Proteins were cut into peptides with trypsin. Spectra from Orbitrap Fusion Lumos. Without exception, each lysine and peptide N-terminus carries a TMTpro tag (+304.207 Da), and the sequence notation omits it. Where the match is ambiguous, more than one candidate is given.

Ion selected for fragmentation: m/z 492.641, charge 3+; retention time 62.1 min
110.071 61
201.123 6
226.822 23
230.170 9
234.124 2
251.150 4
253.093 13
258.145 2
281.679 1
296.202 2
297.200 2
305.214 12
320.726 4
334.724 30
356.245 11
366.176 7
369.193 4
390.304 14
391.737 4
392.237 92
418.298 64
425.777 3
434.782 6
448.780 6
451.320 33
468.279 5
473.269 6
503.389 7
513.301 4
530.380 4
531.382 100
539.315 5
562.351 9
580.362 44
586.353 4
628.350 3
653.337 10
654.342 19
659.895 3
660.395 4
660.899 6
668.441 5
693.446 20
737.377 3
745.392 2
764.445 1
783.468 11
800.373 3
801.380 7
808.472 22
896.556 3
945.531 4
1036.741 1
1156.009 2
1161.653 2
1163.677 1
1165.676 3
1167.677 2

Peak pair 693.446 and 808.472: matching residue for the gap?
It works out to 115.026, which fits aspartate (D) (residue mass 115.027).

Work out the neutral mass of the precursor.
The calculation (m/z − 1.00728) × 3 returns 1474.901 Da.

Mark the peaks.
451.32 (y1), 580.36 (y2), 693.45 (y3), 808.47 (y4), 945.53 (y5), 473.27 (y5(2+)), 418.30 (b1), 531.38 (b2), 668.44 (b3), 334.72 (b3(2+)), 783.47 (b4), 392.24 (b4(2+)), 896.56 (b5), 448.78 (b5(2+)), 513.30 (b6(2+)), 562.35 (y2-18), 281.68 (y2-18(2+)), 390.30 (a1), 503.39 (a2), 251.15 (internal LH), 253.09 (internal HD), 366.18 (internal LHD), 110.07 (immonium H), 305.21 (whole tag)

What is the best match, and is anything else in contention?
1. LLHDIEK | confident